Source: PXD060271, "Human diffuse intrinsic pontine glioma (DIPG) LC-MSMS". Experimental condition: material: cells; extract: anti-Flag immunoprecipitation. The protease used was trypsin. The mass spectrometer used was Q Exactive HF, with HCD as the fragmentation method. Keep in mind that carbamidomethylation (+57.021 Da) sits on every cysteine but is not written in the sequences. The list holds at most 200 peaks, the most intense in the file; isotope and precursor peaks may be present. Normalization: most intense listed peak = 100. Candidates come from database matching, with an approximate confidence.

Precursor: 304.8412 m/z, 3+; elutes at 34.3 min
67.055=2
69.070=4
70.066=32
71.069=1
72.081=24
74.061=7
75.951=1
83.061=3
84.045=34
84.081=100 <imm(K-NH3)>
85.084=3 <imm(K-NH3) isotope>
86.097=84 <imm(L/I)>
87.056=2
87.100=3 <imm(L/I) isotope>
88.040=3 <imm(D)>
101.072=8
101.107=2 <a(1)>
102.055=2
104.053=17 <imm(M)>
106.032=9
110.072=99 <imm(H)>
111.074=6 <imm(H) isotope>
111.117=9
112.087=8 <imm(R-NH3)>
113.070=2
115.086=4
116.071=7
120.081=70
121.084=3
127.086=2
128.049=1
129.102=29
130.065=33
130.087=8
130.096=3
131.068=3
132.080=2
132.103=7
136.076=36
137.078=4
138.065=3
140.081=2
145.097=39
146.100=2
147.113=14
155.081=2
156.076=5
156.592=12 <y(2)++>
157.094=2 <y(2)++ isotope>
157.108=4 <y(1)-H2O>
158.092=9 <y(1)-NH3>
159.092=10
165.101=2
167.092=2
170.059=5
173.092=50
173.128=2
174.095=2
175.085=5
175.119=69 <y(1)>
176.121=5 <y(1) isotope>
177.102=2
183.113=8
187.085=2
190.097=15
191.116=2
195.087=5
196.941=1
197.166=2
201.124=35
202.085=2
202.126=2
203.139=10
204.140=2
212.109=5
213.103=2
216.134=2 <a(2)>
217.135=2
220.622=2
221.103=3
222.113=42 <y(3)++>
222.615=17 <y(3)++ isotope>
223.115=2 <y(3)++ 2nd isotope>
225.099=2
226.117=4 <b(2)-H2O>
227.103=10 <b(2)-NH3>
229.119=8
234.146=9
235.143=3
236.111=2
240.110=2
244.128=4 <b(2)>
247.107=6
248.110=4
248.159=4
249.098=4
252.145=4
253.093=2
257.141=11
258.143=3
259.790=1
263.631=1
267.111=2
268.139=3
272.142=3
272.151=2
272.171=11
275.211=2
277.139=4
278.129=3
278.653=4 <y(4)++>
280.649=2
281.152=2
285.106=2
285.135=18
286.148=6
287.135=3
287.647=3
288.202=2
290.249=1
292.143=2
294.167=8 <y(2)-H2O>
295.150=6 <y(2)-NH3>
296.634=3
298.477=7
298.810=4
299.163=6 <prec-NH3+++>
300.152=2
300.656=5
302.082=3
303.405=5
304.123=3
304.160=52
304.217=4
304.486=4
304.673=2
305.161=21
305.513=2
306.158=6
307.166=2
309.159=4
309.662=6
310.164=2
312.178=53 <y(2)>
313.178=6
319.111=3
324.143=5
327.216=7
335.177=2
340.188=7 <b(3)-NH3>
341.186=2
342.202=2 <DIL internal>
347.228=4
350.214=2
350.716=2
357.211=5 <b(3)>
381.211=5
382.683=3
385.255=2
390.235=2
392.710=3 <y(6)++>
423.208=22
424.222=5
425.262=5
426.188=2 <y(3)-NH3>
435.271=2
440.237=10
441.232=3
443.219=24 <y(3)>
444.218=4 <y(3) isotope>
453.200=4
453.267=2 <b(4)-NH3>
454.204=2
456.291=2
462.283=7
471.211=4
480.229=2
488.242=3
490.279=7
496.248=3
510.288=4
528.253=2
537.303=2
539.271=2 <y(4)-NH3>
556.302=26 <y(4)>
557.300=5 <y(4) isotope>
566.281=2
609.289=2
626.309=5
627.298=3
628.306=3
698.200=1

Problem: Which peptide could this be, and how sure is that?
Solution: KDILMHR
P(correct): 0.99

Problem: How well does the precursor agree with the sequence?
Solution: Taking 304.8410 as the calculated m/z, the error equals +0.7 ppm.

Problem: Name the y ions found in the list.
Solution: y1, y2, y3, y4 and y6.

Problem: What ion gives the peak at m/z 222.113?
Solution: Assignment for m/z 222.113: y(3)++, i.e. the last 3 residues (MHR), charge 2+.